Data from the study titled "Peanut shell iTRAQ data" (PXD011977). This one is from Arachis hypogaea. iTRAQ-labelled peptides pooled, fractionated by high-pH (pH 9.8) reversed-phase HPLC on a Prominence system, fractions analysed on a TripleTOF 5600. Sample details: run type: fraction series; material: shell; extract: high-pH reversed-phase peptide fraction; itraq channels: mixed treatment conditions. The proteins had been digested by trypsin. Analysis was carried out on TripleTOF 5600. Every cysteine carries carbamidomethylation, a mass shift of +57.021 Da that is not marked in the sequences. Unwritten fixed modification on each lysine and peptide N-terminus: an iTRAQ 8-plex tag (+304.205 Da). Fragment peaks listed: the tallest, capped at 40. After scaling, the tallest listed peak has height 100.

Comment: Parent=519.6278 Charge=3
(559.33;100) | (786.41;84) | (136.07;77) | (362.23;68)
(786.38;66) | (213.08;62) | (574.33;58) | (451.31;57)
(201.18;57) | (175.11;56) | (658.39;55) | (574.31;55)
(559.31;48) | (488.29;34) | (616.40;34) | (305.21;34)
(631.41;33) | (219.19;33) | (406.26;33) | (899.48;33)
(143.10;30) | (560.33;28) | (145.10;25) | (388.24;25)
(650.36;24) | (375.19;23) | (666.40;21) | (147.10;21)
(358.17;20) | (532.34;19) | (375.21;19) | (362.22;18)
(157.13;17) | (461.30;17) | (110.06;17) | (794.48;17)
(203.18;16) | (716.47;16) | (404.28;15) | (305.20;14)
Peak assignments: 362.23 is b1; 786.38 is b5; 658.39 is y6; 574.31 is b3; 559.31 is y5; 488.29 is y4; 305.21 is intact tag; 899.48 is b6; 375.19 is y3; 358.17 is y3-NH3
Best candidate: GPDPDLVAIAER (99%)
Theoretical neutral mass: 1555.8513 Da
Precursor mass error: +6.6 ppm
Share of listed intensity explained: 29%
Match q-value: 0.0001
Source protein: Cytosolic Fe-S cluster assembly factor NBP35 (NBP35, A0A445C0T1)
Location: 43-54
Stretches of unproven order: P2-D3, P4-D5, A10-R12